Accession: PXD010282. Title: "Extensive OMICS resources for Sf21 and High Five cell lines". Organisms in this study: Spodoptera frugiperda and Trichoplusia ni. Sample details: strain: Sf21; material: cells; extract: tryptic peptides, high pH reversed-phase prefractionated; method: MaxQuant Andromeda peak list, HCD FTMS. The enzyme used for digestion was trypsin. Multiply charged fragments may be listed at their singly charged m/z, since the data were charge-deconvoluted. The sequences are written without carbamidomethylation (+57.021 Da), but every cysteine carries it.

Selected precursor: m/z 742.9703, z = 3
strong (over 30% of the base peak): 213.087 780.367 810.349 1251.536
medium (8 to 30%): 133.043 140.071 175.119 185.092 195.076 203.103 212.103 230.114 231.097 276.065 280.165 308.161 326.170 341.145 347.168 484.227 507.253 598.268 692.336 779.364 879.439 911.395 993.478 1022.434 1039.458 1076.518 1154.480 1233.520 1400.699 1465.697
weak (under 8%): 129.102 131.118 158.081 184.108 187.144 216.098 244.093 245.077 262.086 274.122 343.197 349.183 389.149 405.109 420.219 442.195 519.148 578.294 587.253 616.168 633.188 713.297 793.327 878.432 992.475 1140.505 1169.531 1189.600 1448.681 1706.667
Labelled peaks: 175.12 y1, 347.17 y3, 484.23 y4, 598.27 y5, 713.30 y6, 810.35 y7, 911.40 y8, 1039.46 y9, 1154.48 y10, 1251.54 y11, 231.10 b2, 793.33 y7-17, 1022.43 y9-17, 1233.52 y11-18, 1706.67 y15-17, 213.09 b2-18, 326.17 b3-18, 203.10 a2, 184.11 internal NP-28, 212.10 internal NP, 216.10 internal EN-28, 230.11 internal QT, 244.09 internal EN, 245.08 internal DE, 274.12 internal LC, 276.07 internal CD, 341.15 internal PDQ, 389.15 internal LCD, 405.11 internal CDE, 442.20 internal PDQT, 519.15 internal CDEN, 133.04 Imm-C(cam)
First choice: ETLCDENNPDQTPDNHGDR
Confidence in the match: 99%
Modifications: only the fixed ones; Formula: C86H131N29O39S; Error: +0.5 ppm; Explained intensity: 63%; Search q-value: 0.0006; Taxon: Spodoptera frugiperda